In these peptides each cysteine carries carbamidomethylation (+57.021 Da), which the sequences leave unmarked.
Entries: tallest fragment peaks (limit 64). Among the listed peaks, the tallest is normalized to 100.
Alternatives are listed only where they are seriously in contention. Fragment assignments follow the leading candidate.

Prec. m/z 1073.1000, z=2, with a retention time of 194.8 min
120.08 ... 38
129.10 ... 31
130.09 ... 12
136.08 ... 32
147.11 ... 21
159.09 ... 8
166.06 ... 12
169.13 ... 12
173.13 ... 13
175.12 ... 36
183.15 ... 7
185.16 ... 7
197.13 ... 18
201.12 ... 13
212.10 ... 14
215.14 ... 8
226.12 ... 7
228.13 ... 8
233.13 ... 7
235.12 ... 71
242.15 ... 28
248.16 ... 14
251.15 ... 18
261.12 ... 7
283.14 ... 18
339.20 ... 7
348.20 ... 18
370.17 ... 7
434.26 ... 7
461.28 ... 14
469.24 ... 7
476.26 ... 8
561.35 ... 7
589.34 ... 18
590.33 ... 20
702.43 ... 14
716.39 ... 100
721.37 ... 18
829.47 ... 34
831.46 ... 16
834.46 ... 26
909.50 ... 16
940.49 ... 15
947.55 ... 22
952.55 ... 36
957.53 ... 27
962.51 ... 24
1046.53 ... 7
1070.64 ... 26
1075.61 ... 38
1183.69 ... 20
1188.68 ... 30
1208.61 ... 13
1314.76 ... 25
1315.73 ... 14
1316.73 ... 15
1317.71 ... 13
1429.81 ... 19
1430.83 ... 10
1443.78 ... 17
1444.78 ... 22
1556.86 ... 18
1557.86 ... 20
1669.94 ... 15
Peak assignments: 147.11 y1+ +K, 248.16 y2+ +T, 434.26 y4+ +SV, 716.39 y7+ +PAN, 829.47 y8+ +L, 957.53 y9+ +Q, 1070.64 y10+ +I, 1183.69 y11+ +L, 1314.76 y12+ +M, 1443.78 y13+ +E, 1556.86 y14+ +L, 1669.94 y15+ +L, 952.55 y17++ +PH, 242.15 b2+ +LQ, 339.20 b3+ +P, 476.26 b4+ +H, 589.34 b5+ +L, 702.43 b6+ +L, 831.46 b7+ +E, 962.51 b8+ +M, 1075.61 b9+ +L, 1188.68 b10+ +I, 1316.73 b11+ +Q, 1429.81 b12+ +L, 129.10 y1-H2O+, 130.09 y1-NH3+, 940.49 y9-NH3+, 561.35 a5+, 173.13 int(VT-CO), 201.12 int(VT), 226.12 int(QP), 235.12 int(PH), 251.15 int(HL), 283.14 int(PAN), 348.20 int(PHL), 370.17 int(PANS), 461.28 int(PHLL), 469.24 int(PANSV), 590.33 int(PHLLE), 721.37 int(PHLLEM), 1444.78 y13+ isotope, 1557.86 y14+ isotope
Shortlist: {"LQPHLLEMLIQLPANSVTK": "99%"}
Elemental formula: C97H165N25O27S
Precursor mass error: -8.1 ppm
Explained intensity: 73%
Protein: GPI-anchor transamidase component PIGT (PIGT, Q969N2)
Organism: Homo sapiens
Order taken from the database: L1-Q2, P13-N15, S16-V17

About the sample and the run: Sample origin: Homo sapiens. Sample conditions: run type: fraction series; strain: HEK293; material: cells; dose: 250 µg peptide; fraction: 06. The proteins had been digested by trypsin. Ion dissociation was performed by HCD.